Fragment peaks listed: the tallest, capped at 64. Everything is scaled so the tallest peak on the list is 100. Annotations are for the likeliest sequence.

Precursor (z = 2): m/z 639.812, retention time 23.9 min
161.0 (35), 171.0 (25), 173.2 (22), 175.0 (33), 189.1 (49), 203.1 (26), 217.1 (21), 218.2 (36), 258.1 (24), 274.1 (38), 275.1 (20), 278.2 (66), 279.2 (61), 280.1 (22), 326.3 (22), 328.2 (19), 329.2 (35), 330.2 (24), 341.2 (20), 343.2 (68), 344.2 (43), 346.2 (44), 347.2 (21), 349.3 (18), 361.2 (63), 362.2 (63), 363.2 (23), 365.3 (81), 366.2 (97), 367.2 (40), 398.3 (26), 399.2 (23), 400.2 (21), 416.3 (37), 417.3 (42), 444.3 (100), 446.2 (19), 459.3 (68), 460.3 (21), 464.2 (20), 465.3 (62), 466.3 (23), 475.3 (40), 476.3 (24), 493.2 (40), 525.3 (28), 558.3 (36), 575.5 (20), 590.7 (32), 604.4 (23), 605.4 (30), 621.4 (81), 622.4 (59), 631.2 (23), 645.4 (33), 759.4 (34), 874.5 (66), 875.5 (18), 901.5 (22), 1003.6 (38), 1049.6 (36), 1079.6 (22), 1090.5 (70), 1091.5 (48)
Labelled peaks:
218.2  y2 +AK
346.2  y3 +Q
459.3  y4 +I
558.3  y5 +V
645.4  y6 +S
759.4  y7 +N
874.5  y8 +D
1003.6  y9 +E
1090.5  y10 +S
189.1  b2 +TS
328.2  y3-H2O
171.0  b2-H2O
258.1  b3-H2O
161.0  a2
460.3  y4 iso1
875.5  y8 iso1
1091.5  y10 iso1
Proposed peptides:
1) TSSEDNSVIQAK (prob. 0.99)
Modifications: none
Theoretical neutral mass: 1277.6099 Da
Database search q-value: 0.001
Order not fixed by the main ion series: T1-S2, A11-K12

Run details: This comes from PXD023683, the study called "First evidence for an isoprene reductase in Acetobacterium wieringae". Recorded for this sample: organism: enrichment culture (Acetobacterium wieringae and Comamonas sp.); material: cells; medium: H2/bicarbonate minimal medium; treatment: no isoprene; time: 10 days. Digestion: trypsin. The peptide ions were fragmented by HCD; the mass spectrometer was Orbitrap Fusion Lumos. MS2 resolution: low (0.5 m/z tolerance).